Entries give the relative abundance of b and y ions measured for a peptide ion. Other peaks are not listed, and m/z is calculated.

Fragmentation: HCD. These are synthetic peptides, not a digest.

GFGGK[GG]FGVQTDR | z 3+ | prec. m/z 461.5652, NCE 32
175.119 370 y1
196.100 20 y3^2
205.097 230 b2
260.130 20 y4^2
262.119 50 b3
290.146 100 y2
319.140 30 b4
391.194 440 y3
519.252 889 y4
532.778 180 y8^2
561.278 180 b5
589.799 60 y10^2
618.321 180 y5
675.342 999 y6
708.346 50 b6
765.368 100 b7
822.410 999 y7

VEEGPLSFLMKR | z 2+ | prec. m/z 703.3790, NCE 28
175.119 370 y1
229.118 789 b2
303.214 90 y2
358.161 140 b3
415.182 100 b4
434.254 110 y3
496.292 400 y8^2
524.802 739 y9^2
547.338 80 y4
589.324 999 y10^2
625.319 70 b6
653.845 509 y11^2
781.439 450 y6
991.576 549 y8
1048.597 539 y9
1177.640 609 y10
1306.682 80 y11

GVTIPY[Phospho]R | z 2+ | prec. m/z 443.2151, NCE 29
157.097 120 b2
175.119 60 y1
258.145 160 b3
314.646 10 y4^2
418.149 10 y2
515.201 999 y3
628.285 170 y4
711.311 10 b6
729.333 410 y5

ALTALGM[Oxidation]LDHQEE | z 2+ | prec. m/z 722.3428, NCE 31
148.060 120 y1
185.128 569 b2
277.103 20 y2
286.176 579 b3
357.213 480 b4
405.162 50 y3
459.187 10 y7^2
470.297 110 b5
487.698 20 y8^2
527.319 20 b6
542.221 290 y4
544.240 120 y9^2
579.758 40 y10^2
630.282 60 y11^2
657.247 180 y5
674.354 20 b7
770.332 160 y6
917.367 130 y7
974.388 999 y8
1039.524 20 b10
1087.472 420 y9
1158.510 220 y10
1167.583 20 b11
1259.557 220 y11

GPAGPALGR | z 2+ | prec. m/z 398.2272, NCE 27
155.081 589 b2
175.119 30 y1
226.119 250 b3
232.140 60 y2
257.161 130 y5^2
283.140 200 b4
285.672 40 y6^2
345.224 50 y3
369.716 260 y8^2
416.262 70 y4
451.230 10 b6
513.314 749 y5
570.336 999 y6
641.373 939 y7

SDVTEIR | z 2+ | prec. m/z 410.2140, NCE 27
175.119 90 y1
203.066 340 b2
288.203 280 y2
302.135 50 b3
309.184 40 y5^2
403.182 20 b4
417.246 220 y3
518.293 999 y4
617.362 659 y5
732.389 110 y6

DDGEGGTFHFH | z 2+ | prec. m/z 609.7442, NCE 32
156.077 529 y1
231.061 839 b2
288.083 749 b3
303.145 410 y2
344.664 30 y5^2
373.174 50 y6^2
401.685 230 y7^2
417.125 80 b4
440.204 370 y3
466.206 60 y8^2
474.147 20 b5
494.717 220 y9^2
552.231 60 y10^2
587.273 220 y4
632.216 10 b7
688.320 130 y5
745.342 230 y6
802.363 999 y7
916.343 40 b9
931.406 90 y8
988.427 180 y9
1063.412 20 b10

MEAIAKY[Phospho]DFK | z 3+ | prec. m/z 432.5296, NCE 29
147.113 330 y1
261.090 250 b2
294.181 999 y2
332.127 90 b3
390.670 70 y5^2
409.208 60 y3
426.189 310 y6^2
482.731 230 y7^2
518.249 380 y8^2
582.770 260 y9^2
652.238 360 y4
780.333 310 y5
851.370 809 y6
964.454 100 y7

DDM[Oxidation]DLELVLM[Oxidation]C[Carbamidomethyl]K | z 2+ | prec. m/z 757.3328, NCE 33
147.113 390 y1
231.061 110 b2
307.143 719 y2
378.097 609 b3
454.179 729 y3
493.124 779 b4
567.263 999 y4
606.208 210 b5
666.331 490 y5
735.250 200 b6
779.415 659 y6
848.334 70 b7
908.458 519 y7
1021.542 160 y8
1136.569 170 y9

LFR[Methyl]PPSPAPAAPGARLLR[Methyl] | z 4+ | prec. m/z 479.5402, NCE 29
189.135 20 y1
261.160 10 b2
345.886 250 y10^3
356.711 20 b6^2
398.761 40 y7^2
401.916 20 y12^3
405.237 70 b7^2
431.277 10 b3
434.280 60 y8^2
440.756 60 b8^2
469.798 120 y9^2
518.325 999 y10^2
552.334 60 y16^3
553.843 80 y11^2
601.356 70 y17^3
602.370 140 y12^2
694.412 70 y14^2
712.414 150 b6
880.504 70 b8

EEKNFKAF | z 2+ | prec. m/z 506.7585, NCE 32
166.086 999 y1
237.123 579 y2
259.092 80 b2
365.218 210 y3
377.716 180 y6^2
424.219 180 b7^2
442.237 50 y7^2
501.230 60 b4
512.287 160 y4
626.330 210 y5
648.299 150 b5
754.425 200 y6
776.394 90 b6
847.431 70 b7

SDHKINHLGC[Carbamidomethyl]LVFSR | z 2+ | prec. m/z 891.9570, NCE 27
175.119 30 y1
262.151 50 y2
340.125 110 b3
409.219 90 y3
468.220 200 b4
508.288 20 y4
581.304 250 b5
621.372 20 y5
695.347 70 b6
722.398 110 y12^2
781.403 10 y6
790.928 999 y13^2
832.406 70 b7
838.424 240 y7
945.490 120 b8
951.508 110 y8
1002.512 20 b9
1088.567 130 y9
1202.610 280 y10
1315.694 180 y11
1443.789 20 y12